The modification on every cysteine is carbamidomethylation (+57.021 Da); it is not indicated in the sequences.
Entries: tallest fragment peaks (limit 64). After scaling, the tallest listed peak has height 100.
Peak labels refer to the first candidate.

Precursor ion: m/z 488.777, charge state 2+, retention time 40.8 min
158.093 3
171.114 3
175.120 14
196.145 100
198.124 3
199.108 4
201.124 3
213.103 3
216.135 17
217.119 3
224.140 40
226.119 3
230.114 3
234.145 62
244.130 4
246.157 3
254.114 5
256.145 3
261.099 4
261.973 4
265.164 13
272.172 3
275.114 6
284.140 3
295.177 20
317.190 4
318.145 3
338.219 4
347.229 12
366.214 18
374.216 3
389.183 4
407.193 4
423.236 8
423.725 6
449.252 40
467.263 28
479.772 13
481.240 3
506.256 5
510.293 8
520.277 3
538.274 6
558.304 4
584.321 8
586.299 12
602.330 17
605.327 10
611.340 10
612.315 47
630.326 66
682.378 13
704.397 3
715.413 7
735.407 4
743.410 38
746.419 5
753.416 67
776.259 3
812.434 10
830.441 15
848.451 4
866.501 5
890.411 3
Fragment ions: -
Candidate: no reliable match

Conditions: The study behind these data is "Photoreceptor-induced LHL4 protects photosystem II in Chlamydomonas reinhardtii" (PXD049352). The sample derives from Chlamydomonas reinhardtii. Mildly lysed cells crosslinked with DMTMM, thylakoids purified and separated by BN-PAGE; LHL4 bands excised, re-crosslinked, in-gel digested; 180 min LC gradient, Orbitrap Exploris 480, stepped HCD, charge 3-8. The digestion used trypsin. What were the spectra measured on? Orbitrap Exploris 480.